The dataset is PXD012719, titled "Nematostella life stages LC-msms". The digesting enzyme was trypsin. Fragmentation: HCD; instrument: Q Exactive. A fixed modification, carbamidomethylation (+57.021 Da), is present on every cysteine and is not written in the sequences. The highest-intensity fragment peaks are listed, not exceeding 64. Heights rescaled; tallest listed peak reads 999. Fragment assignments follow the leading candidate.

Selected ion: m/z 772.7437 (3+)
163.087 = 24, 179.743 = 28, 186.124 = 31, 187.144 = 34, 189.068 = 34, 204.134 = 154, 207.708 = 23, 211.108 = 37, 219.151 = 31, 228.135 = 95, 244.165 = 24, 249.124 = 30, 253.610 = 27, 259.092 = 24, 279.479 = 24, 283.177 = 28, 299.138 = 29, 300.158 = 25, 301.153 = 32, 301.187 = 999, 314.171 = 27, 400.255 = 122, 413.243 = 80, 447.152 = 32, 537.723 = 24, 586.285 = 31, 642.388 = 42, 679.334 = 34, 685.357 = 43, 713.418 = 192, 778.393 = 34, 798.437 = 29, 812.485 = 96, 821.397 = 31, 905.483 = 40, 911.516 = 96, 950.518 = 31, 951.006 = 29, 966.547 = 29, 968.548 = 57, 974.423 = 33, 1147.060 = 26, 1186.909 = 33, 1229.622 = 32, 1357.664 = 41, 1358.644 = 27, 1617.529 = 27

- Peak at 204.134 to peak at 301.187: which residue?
  A difference of 97.053 is observed; it matches proline (P), residue mass 97.053.

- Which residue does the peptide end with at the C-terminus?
  Lysine, symbol K.

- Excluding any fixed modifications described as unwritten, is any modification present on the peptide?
  No modification to report.

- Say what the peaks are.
  204.13 is y2, 301.19 is y3, 400.26 is y4, 642.39 is y6, 713.42 is y7, 812.49 is y8, 228.14 is b2, 586.29 is b5, 685.36 is b6, 798.44 is b7, 911.52 is b8, 968.55 is b9, 1357.66 is b12, 679.33 is b12^2+, 186.12 is y2-H2O, 283.18 is y3-H2O, 211.11 is b2-NH3, 950.52 is b9-H2O, 189.07 is int(GM), 259.09 is int(EE), 300.16 is int(VAE), 314.17 is int(AEL), 447.15 is int(GMEE)

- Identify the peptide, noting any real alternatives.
  VQDDKVLLGMEEFVAELVPGK 99%

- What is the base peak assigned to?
  The identity of the m/z 301.187 peak is y3: the last 3 residues (PGK), charge 1+.